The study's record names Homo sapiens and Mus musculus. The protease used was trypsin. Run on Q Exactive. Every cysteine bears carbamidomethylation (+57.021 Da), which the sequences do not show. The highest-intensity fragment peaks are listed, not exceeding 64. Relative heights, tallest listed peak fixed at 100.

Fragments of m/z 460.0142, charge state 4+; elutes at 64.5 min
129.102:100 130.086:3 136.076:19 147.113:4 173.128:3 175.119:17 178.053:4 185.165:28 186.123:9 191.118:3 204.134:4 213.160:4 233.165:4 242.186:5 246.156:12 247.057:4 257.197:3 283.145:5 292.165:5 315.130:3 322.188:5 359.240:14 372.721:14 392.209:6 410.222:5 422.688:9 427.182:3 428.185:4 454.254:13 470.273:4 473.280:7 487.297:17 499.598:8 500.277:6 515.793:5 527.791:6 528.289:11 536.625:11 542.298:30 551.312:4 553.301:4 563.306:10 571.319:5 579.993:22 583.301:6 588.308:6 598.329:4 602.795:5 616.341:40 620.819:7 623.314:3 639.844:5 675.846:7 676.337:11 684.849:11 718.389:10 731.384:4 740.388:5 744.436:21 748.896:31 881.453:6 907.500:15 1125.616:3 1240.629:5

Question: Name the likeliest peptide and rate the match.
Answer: VLKKQDAFYKEQLAR
Match confidence: 0.99

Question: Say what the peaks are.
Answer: {"175.12": "y1+", "246.16": "y2+", "359.24": "y3+", "487.30": "y4+", "616.34": "y5+", "744.44": "y6+", "372.72": "y6++", "907.50": "y7+", "454.25": "y7++", "527.79": "y8++", "563.31": "y9++", "1240.63": "y10+", "620.82": "y10++", "684.85": "y11++", "748.90": "y12++", "499.60": "y12+++", "542.30": "y13+++", "579.99": "y14+++", "213.16": "b2+", "470.27": "y4-NH3+", "598.33": "y5-H2O+", "675.85": "y11-H2O++", "676.34": "y11-NH3++", "740.39": "y12-NH3++", "731.38": "b12-NH3++", "185.17": "a2+", "242.19": "internal LK", "257.20": "internal KK", "292.17": "internal YK", "315.13": "internal QDA", "136.08": "imm Y"}

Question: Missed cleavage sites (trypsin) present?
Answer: Cleavage was missed after K3, K4 and K10, for a total of 3.